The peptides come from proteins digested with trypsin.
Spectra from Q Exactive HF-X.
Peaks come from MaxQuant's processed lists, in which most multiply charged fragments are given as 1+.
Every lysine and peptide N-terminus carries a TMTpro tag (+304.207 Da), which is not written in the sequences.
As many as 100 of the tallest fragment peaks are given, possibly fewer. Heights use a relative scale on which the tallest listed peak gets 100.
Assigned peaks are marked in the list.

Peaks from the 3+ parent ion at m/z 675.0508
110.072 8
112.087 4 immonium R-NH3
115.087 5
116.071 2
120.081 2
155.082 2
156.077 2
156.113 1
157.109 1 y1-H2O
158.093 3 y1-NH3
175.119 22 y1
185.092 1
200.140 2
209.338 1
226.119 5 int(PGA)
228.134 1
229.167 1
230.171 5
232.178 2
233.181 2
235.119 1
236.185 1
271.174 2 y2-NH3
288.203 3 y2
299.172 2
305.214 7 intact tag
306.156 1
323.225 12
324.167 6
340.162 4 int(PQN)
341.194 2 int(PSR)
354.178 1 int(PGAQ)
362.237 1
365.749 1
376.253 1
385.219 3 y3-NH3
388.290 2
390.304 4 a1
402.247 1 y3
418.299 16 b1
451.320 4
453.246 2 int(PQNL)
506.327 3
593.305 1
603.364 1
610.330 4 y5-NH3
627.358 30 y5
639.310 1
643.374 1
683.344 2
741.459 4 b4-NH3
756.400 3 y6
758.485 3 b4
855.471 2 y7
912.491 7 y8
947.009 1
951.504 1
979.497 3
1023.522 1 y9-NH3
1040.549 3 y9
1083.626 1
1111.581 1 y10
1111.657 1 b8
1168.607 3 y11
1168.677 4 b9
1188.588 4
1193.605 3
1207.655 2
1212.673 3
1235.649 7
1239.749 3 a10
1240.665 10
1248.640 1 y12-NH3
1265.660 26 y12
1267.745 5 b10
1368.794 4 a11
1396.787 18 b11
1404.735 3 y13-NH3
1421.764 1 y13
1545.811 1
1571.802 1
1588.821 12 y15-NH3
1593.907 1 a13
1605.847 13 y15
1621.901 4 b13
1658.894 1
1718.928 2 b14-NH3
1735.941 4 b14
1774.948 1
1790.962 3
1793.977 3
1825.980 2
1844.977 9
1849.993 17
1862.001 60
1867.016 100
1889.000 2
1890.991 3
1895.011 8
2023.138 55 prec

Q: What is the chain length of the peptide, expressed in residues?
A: It contains 16 residues.

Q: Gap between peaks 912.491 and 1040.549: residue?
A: The interval measures 128.058 and matches glutamine (Q), residue mass 128.059.

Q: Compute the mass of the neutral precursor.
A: 2022.131 Da, the result of (m/z minus 1.00728) times 3.

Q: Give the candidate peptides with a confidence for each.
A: LPSRPGAQGVEPQNLR
Posterior probability: 0.99

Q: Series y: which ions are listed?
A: y1, y2, y3, y5, y6, y7, y8, y9, y10, y11, y12, y13 and y15.